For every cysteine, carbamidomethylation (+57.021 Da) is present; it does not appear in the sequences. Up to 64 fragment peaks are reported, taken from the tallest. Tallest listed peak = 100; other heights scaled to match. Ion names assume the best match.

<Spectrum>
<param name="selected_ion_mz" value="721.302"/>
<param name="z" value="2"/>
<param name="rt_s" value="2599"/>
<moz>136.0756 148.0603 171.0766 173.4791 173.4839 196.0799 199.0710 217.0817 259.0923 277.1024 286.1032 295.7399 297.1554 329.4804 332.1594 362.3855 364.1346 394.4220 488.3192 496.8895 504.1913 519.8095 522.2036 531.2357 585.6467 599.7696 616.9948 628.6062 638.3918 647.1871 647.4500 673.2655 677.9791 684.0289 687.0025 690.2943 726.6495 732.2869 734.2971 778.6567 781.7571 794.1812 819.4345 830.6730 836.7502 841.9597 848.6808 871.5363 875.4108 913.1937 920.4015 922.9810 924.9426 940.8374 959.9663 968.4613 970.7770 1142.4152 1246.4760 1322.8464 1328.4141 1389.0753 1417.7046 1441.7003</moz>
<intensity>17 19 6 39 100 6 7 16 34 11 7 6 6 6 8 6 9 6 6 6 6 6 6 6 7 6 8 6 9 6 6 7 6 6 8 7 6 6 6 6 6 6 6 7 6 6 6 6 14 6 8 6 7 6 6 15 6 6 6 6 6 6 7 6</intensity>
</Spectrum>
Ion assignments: 148.0603 -> y1+ +E, 277.1024 -> y2+ +E, 364.1346 -> y3+ +S, 522.2036 -> y5+ +AS, 690.2943 -> y7+ +PA, 920.4015 -> b9+, 259.0923 -> y2-H2O+, 504.1913 -> y5-H2O+, 332.1594 -> b3-H2O+, 734.2971 -> b7-H2O+, 297.1554 -> GPAA internal, 136.0756 -> imm(Y)
Top candidate: VSYTEDGPAASSEE
Confidence: 0.90
Mods: none
Backbone bonds with an ion: 5 of 13
Organism: Chlamydomonas reinhardtii
Measured neutral mass: 1440.589 Da
Order taken from the database: V1-G7, P8-A9, A10-S11

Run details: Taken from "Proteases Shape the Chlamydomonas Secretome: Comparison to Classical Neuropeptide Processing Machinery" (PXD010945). Organism of origin: Chlamydomonas reinhardtii. Soluble mating secretome separated by SDS-PAGE, gel slices in-gel digested with trypsin; nanoUPLC C18 reversed-phase, 3-35% acetonitrile gradient, Orbitrap Fusion DDA; Mascot search. The protease here was trypsin. The measurements used Orbitrap Fusion as the mass spectrometer and HCD for fragmentation.